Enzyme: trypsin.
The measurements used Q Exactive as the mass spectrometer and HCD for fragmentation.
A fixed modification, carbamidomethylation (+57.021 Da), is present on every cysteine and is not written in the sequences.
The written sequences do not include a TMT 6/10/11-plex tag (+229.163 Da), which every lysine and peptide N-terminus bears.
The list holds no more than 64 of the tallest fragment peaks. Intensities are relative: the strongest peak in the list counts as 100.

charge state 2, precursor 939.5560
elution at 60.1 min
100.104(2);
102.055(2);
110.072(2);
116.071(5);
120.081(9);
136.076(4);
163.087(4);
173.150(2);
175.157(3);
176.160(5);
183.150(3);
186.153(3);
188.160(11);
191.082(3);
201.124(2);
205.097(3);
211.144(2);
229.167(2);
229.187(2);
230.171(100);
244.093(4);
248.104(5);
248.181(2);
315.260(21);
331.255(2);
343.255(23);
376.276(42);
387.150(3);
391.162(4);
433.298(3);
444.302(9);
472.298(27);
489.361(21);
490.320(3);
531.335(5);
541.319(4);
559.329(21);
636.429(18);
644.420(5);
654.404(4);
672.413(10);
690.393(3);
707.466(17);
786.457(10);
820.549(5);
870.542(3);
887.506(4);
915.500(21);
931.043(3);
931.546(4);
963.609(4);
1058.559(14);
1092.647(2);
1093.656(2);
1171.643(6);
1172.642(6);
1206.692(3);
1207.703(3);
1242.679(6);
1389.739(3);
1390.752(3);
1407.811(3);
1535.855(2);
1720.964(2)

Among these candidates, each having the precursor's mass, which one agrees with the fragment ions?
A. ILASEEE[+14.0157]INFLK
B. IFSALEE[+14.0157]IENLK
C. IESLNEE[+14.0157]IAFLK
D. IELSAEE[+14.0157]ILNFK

IESLNEE[+14.0157]IAFLK, labeled C. Per candidate, the matched b and y ions number 7 for A, 7 for B, 19 for C and 6 for D.

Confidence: 0.90
Peaks accounted for:
imm(E)	102.055
imm(F)	120.081
int SL	201.124
whole tag	230.171
int NE	244.093
a1	315.260
b1	343.255
y1	376.276
int NEE[+14.0157]	387.150
a2	444.302
b2	472.298
y2	489.361
a3	531.335
b3-H2O	541.319
b3	559.329
y3	636.429
a4	644.420
b4-H2O	654.404
b4	672.413
y4	707.466
b5	786.457
y5	820.549
a6	887.506
b6	915.500
precursor-NH3++	931.043
precursor-NH3++ isotope	931.546
y6	963.609
b7	1058.559
y7	1092.647
y7 isotope	1093.656
b8	1171.643
b8 isotope	1172.642
y8	1206.692
y8 isotope	1207.703
b9	1242.679
b10	1389.739
b10 isotope	1390.752
y11	1535.855